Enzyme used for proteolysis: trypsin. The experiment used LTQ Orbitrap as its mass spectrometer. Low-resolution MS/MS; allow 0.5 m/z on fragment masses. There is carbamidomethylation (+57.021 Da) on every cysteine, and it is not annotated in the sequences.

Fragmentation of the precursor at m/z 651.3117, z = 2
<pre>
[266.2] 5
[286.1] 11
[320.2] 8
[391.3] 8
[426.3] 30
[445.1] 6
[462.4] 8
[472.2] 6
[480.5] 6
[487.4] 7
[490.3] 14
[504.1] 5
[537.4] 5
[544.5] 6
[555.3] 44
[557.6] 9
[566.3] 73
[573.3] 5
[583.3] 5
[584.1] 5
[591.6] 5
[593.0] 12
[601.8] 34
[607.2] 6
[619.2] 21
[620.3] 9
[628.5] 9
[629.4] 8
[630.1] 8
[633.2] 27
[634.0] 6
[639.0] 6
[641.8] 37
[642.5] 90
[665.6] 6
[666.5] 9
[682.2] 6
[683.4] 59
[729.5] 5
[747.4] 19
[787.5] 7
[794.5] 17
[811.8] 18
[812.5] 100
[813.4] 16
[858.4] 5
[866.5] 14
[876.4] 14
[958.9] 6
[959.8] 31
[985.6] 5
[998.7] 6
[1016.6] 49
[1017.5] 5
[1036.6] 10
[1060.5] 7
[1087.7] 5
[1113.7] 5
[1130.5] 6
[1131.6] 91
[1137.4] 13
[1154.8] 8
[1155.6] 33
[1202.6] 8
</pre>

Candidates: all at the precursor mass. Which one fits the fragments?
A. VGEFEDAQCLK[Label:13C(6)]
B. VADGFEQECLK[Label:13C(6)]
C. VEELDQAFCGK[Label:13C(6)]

B (VADGFEQECLK[Label:13C(6)]).

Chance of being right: 99%
Matched peaks:
y(2): 266.2
y(3): 426.3
y(4): 555.3
y(5): 683.4
y(6): 812.5
y(7): 959.8
y(7)++: 480.5
y(8): 1016.6
y(9): 1131.6
y(9)++: 566.3
y(10): 1202.6
y(10)++: 601.8
b(3): 286.1
b(5): 490.3
b(6): 619.2
b(7): 747.4
b(8): 876.4
b(9): 1036.6
y(4)-H2O: 537.4
y(6)-H2O: 794.5
y(9)-H2O: 1113.7
y(9)-H2O++: 557.6
y(10)-H2O++: 593.0
b(5)-H2O: 472.2
b(7)-H2O: 729.5
b(8)-H2O: 858.4
p-H2O++: 642.5
b(6) iso1: 620.3
y(6) iso1: 813.4
y(8) iso1: 1017.5